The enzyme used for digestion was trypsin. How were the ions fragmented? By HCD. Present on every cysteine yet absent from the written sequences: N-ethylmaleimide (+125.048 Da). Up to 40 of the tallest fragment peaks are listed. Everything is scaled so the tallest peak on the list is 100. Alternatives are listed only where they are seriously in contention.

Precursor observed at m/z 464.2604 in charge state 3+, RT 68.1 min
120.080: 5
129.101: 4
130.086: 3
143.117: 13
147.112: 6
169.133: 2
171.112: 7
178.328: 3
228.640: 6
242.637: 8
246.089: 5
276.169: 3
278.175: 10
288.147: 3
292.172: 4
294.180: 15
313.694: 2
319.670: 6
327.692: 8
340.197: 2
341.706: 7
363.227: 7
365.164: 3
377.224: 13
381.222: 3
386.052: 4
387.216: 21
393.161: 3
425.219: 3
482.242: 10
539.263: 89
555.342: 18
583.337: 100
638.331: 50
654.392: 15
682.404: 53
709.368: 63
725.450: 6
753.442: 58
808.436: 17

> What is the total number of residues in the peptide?
A total of 13 residues.

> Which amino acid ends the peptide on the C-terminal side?
Lysine (K).

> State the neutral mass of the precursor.
1389.759 Da. Working: subtract the proton mass 1.00728 from the m/z, then multiply by 3.

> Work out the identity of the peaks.
mz,ion
147.112,y_1
294.180,y_2
425.219,y_3
482.242,y_4
539.263,y_5
638.331,y_6
319.670,y_6++
709.368,y_7
808.436,y_8
288.147,b_2
387.216,b_3
242.637,b_4++
583.337,b_5
292.172,b_5++
682.404,b_6
341.706,b_6++
753.442,b_7
377.224,b_7++
129.101,y_1-H2O
130.086,y_1-NH3
276.169,y_2-H2O
555.342,a_5
725.450,a_7
143.117,int(VA-CO)
171.112,int(VA)
246.089,int(GGM)
393.161,int(GGMF)
120.080,F immonium

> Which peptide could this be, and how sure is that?
  MRVPVVAVGGMFK (99%)

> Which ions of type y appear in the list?
y1, y2, y3, y4, y5, y6, y7 and y8.

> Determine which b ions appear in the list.
b2, b3, b4, b5, b6 and b7.

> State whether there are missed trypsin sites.
1 left uncut: after R2.

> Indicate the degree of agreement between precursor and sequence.
The expected m/z is 464.2614, making the error -2.2 ppm.